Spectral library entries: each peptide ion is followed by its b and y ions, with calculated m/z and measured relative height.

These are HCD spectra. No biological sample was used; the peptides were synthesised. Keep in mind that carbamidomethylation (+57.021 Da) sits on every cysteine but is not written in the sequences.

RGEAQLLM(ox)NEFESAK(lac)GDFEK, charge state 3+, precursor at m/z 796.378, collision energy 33
147.11 45 y1
276.16 11 y2
328.18 9 b6++
343.17 11 b3
384.72 10 b7++
414.21 10 b4
423.22 20 y3
458.24 13 b8++
538.25 8 y4
542.27 68 b5
579.78 37 b10++
595.27 57 y5
655.35 90 b6
768.44 100 b7
795.39 52 y6
796.87 7 b14++
866.43 38 y7
915.47 46 b8
953.46 69 y8
1029.51 9 b9
1082.50 57 y9
1158.56 42 b10
1229.57 58 y10
1358.61 7 y11
1472.65 13 y12

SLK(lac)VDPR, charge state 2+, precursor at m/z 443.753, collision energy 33
175.12 9 y1
201.12 4 b2
272.17 100 y2
343.70 1 y5++
387.20 1 y3
400.24 1 y6++
401.24 10 b3
486.27 3 y4
500.31 1 b4
615.33 1 b5
686.38 11 y5
799.47 1 y6

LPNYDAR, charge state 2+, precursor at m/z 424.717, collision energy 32
175.12 26 y1
211.14 8 b2
246.16 60 y2
325.19 2 b3
361.18 13 y3
368.17 100 y6++
488.25 1 b4
524.25 19 y4
603.28 5 b5
638.29 53 y5
735.34 36 y6

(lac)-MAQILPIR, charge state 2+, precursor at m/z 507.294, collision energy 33
175.12 21 y1
385.26 67 y3
403.16 51 b3
498.34 100 y4
516.25 14 b4
611.42 92 y5
629.33 2 b5

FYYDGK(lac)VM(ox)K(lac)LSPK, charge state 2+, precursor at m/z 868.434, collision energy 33
147.11 28 y1
244.17 70 y2
311.14 74 b2
331.20 100 y3
444.28 27 y4
474.20 7 b3
644.40 32 y5
791.43 29 y6
890.50 43 y7
1090.62 9 y8
1147.64 32 y9
1262.67 38 y10
1425.73 25 y11

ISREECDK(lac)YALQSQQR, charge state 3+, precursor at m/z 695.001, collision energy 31
175.12 38 y1
201.12 62 b2
303.18 11 y2
323.67 7 y5++
380.21 5 y6++
431.24 16 y3
445.69 3 b7++
486.27 1 b4
497.26 8 y8++
518.27 80 y4
615.31 7 b5
646.33 100 y5
734.85 1 y11++
759.41 72 y6
830.45 63 y7
941.94 3 y14++
993.51 33 y8
1090.48 1 b8
1308.65 1 y10